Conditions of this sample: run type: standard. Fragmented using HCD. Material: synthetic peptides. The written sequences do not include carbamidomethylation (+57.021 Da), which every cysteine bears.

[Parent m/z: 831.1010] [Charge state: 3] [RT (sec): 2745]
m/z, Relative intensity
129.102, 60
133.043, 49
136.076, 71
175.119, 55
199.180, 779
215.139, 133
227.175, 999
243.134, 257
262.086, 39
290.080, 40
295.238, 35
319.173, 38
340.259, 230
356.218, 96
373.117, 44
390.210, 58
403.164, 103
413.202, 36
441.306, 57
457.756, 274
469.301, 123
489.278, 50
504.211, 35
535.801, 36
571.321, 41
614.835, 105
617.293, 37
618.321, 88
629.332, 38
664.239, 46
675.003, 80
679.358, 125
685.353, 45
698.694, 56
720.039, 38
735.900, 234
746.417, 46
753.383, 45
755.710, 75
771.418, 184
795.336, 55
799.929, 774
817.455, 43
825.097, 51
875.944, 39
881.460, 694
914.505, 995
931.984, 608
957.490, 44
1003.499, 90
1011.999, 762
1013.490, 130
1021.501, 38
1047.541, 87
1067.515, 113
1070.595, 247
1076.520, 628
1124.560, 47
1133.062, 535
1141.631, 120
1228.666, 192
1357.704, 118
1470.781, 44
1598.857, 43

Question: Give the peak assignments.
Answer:
* 175.119 = y1
* 319.173 = y3
* 390.210 = y4
* 489.278 = y5
* 618.321 = y6
* 746.417 = y7
* 817.455 = y8
* 914.505 = y9
* 457.756 = y9++
* 1070.595 = y11
* 535.801 = y11++
* 1141.631 = y12
* 571.321 = y12++
* 1228.666 = y13
* 614.835 = y13++
* 1357.704 = y14
* 679.358 = y14++
* 1470.781 = y15
* 735.900 = y15++
* 771.418 = y16++
* 1598.857 = y17
* 799.929 = y17++
* 881.460 = y18++
* 931.984 = y19++
* 1011.999 = y20++
* 1076.520 = y21++
* 1133.062 = y22++
* 755.710 = y22+++
* 227.175 = b2
* 340.259 = b3
* 469.301 = b4
* 629.332 = b5
* 1021.501 = b9
* 1067.515 = y21-H2O++
* 1003.499 = b9-H2O
* 199.180 = a2
* 441.306 = a4
* 825.097 = p-H2O+++
* 215.139 = int. LE-CO
* 243.134 = int. LE
* 262.086 = int. CT
* 290.080 = int. EC
* 356.218 = int. LLE
* 403.164 = int. LEC
* 504.211 = int. LECT
* 133.043 = immonium C(cam)
* 136.076 = immonium Y

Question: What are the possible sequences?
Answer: LLLECTYGALESAGVPAKEVAGSR - 99%